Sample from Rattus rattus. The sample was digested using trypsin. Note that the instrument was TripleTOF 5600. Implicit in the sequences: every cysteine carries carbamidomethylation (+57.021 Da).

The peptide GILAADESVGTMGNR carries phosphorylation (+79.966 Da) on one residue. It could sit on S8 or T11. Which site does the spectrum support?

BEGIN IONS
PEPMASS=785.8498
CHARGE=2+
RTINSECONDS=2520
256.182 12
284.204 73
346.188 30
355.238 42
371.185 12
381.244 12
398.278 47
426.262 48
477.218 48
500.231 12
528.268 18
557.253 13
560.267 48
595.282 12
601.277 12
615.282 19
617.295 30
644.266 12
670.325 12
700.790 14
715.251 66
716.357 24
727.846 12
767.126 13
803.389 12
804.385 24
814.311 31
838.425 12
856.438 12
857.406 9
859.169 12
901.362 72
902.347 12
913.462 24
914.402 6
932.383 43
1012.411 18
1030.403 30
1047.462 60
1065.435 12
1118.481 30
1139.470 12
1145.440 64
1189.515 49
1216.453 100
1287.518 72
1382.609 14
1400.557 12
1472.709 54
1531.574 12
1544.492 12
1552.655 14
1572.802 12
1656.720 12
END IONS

Putting the modification on T11 matches y6+ at 715.251, b9+ at 856.438 and b10+ at 913.462; putting it on S8 does not. The peptide is GILAADESVGT(+79.97)MGNR; the site is T11.

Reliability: 0.99
Peak identities: 346.188 -> y3+, 355.238 -> b4+, 477.218 -> y4+, 560.267 -> y5-H3PO4+, 644.266 -> y12++, 700.790 -> y13++, 715.251 -> y6+, 716.357 -> y7-H3PO4+, 803.389 -> y8-H3PO4+, 838.425 -> b9-H2O+, 856.438 -> b9+, 901.362 -> y8+, 913.462 -> b10+, 1012.411 -> y9-H2O+, 1030.403 -> y9+, 1047.462 -> y10-H3PO4+, 1118.481 -> y11-H3PO4+, 1145.440 -> y10+, 1189.515 -> y12-H3PO4+, 1216.453 -> y11+, 1287.518 -> y12+